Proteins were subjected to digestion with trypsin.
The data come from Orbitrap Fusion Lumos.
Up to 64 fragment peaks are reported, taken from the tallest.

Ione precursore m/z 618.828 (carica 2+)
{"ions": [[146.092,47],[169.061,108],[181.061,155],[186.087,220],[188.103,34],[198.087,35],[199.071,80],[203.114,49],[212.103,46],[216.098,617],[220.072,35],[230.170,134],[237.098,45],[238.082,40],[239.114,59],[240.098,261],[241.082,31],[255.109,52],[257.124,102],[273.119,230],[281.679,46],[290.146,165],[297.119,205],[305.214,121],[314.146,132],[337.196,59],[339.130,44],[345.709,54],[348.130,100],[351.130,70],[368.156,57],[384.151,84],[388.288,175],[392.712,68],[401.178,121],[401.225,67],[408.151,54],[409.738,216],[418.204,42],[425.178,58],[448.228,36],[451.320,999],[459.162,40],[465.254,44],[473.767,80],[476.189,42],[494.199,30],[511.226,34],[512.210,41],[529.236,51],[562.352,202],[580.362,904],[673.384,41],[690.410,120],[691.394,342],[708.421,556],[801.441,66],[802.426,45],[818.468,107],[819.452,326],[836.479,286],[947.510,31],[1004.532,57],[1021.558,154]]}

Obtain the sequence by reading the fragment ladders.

The precursor, m/z 618.828 with charge state 2+, has neutral mass 1235.641 Da.

y ladder as read from the C-terminus, with water plus a proton (19.018) as the base:
y1 451.320: +432.302 = K(+304.21)
y2 580.362: +129.042 = E
y3 708.421: +128.059 = Q
y4 836.479: +128.058 = Q
y6 1021.558: +185.079 = a gap, perhaps A + N, or G + Q
The gap from the last y ion to the whole peptide (MH+) is 215.09, which corresponds to a gap, perhaps N + T, or Q + S

b-ion series, N-terminus onward, starting at 1.007 (a proton):
b2 216.098: +215.091 = a gap, perhaps N + T, or Q + S
b3 273.119: +57.021 = G
b4 401.178: +128.059 = Q
b5 529.236: +128.058 = Q
Gap from the last b ion to MH+ - H2O: 689.40 = a stretch of undetermined residues

Together the steps give [215.091]GQQQEK(tmtpro), with each open stretch written as its mass.

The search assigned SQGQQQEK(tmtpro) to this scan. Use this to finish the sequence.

The gap of 215.091 is SQ, calculated 215.091.
Peptide mass: 1235.643 Da (calculated).

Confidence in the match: 99%
Assigned peaks:
QG internal: 186.09
a2: 188.10
b2-H2O: 198.09
b2-NH3: 199.07
b2: 216.10
b3-H2O: 255.11
QQ internal: 257.12
b3: 273.12
intact tag: 305.21
QGQ internal: 314.15
b4-NH3: 384.15
b4: 401.18
y4-H2O^2: 409.74
y1: 451.32
y5-H2O^2: 473.77
b5-H2O: 511.23
b5-NH3: 512.21
b5: 529.24
y2-H2O: 562.35
y2: 580.36
y3-H2O: 690.41
y3-NH3: 691.39
y3: 708.42
y4-H2O: 818.47
y4-NH3: 819.45
y4: 836.48
y5-NH3: 947.51
y6-NH3: 1004.53
y6: 1021.56